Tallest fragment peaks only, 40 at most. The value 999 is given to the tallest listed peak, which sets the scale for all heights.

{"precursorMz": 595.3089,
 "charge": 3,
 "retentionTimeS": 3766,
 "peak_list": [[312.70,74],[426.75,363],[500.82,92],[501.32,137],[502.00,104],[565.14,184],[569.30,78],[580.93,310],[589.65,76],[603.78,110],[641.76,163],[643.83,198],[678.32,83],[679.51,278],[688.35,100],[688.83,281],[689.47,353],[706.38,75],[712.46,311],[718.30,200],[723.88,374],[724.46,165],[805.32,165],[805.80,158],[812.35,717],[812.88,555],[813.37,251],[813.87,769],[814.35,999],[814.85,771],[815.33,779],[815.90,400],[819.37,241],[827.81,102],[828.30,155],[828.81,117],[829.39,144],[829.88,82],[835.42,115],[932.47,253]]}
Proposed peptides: {"(tmtpro)-YRVELTGYC(cam)YR": 0.99}
PTMs: a TMTpro tag on the N-terminus and carbamidomethylation on C9 | Elemental formula: C74[13C]7H123N19[15N]2O22S | Error: +0.1 ppm | Backbone bonds with an ion: 7 of 10 | Source protein: RNA polymerase sigma-70 factor (KY5_5026c, A0A291QEY7) | Protein positions: 18-28 | Taxon: Streptomyces formicae | Measured neutral mass: 1782.905 Da | Residues the ladder does not order: Y1-R2, V3-E4, G7-Y8
Annotated peaks:
312.70 → b2^2
426.75 → b4^2
580.93 → y9^2
589.65 → p-H2O^3
643.83 → b8^2
706.38 → b3-NH3
718.30 → y5
723.88 → b9^2
805.32 → b10^2
819.37 → y6
835.42 → b4-NH3
932.47 → y7

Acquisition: Sample origin: Streptomyces formicae. The sample: material: whole-cell biomass; medium: SFM agar; time: 5 days growth. The digesting enzyme was trypsin. Spectra were recorded on Orbitrap Eclipse using CID fragmentation. Fragment m/z values are accurate only to about 0.5.